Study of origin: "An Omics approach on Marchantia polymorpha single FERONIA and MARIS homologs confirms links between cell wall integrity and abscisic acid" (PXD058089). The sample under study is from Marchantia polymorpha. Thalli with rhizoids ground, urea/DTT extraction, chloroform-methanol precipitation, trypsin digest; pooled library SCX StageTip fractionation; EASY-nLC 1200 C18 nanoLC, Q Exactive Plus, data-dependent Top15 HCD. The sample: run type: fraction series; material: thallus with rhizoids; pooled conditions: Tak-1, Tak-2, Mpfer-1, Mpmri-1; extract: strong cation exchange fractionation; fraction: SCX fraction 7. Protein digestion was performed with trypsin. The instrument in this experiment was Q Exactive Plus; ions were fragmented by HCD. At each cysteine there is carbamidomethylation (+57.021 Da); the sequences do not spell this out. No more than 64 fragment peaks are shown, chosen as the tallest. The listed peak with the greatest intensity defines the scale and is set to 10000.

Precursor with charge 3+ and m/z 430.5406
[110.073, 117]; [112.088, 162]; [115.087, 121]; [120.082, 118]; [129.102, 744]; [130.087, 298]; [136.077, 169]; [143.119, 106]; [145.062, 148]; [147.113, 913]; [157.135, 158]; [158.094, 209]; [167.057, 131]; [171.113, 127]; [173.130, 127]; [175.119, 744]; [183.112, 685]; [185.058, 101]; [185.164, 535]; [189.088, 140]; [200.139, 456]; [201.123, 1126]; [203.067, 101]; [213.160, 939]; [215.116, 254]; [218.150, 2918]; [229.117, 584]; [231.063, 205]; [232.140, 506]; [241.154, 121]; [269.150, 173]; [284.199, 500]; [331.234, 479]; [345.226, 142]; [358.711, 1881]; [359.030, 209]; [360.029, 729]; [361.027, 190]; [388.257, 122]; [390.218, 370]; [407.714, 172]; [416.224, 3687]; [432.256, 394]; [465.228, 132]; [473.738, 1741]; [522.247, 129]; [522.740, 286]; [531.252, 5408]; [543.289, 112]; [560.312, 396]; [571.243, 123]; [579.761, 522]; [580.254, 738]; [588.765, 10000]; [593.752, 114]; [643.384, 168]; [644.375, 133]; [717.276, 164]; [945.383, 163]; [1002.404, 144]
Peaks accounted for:
588.765,y10^2
531.252,y9^2
416.224,y7^2
358.711,y6^2
473.738,y8^2
201.123,a2
175.119,y1
580.254,y10-NH3^2
229.117,b2
579.761,y10-H2O^2
232.140,y2
560.312,y5
432.256,y4
522.740,y9-NH3^2
215.116,y2-NH3
158.094,y1-NH3
231.063,int. DD
407.714,y7-NH3^2
945.383,b8
112.088,imm. R-NH3
345.226,y3
465.228,y8-NH3^2
522.247,y9-H2O^2
171.113,int. IG
543.289,y5-NH3
143.119,int. IG-CO
203.067,int. DD-CO
Hits:
#1 LDDDDRQSIGR: 0.99
Molecular formula: C50H84N18O22
Monoisotopic mass: 1288.6008 Da
Error: -0.6 ppm
Protein match: NADP-dependent oxidoreductase domain-containing protein (AXG93_829s1090, A0A176W212)
Protein positions: 366-376
Residues the ladder does not order: none